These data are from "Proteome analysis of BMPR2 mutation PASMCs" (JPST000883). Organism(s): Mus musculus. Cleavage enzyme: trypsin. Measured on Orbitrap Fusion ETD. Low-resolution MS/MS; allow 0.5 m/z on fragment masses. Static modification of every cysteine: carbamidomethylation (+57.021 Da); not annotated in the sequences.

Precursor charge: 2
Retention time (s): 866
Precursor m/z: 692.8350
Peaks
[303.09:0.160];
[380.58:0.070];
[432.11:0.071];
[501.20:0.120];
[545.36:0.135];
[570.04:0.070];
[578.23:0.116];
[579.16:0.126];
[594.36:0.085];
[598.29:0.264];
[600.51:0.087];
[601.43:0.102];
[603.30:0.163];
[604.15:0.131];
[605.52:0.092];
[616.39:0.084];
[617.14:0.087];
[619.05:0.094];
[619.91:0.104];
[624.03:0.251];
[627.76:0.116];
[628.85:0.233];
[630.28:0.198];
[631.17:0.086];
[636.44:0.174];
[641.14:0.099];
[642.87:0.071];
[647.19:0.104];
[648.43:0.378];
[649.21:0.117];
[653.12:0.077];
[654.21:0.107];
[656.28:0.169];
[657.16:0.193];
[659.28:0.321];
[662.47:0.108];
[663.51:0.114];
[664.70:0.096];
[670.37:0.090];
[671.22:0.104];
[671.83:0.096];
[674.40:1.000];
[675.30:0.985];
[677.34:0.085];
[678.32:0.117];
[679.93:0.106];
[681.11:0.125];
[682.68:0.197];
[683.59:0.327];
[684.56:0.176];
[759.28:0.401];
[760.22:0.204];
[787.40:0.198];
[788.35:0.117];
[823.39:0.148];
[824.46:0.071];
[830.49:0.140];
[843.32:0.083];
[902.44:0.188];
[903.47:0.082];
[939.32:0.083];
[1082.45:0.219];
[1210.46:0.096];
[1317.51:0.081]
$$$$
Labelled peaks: 303.09 y2 | 432.11 y3 | 603.30 y5 | 674.40 y6 | 787.40 y7 | 902.44 y8 | 598.29 b4 | 1082.45 b9 | 1210.46 b10 | 656.28 y6-H2O | 683.59 prec-H2O++ | 788.35 y7 M+1 | 903.47 y8 M+1
Peptide call: YYRDLAGNEQR
Reliability: 0.99
Mods: none
Intensity explained: 29%
Backbone bonds with an ion: 7 of 10
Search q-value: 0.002
Protein's organism: Mus musculus
Order taken from the database: Y1-R3, G7-N8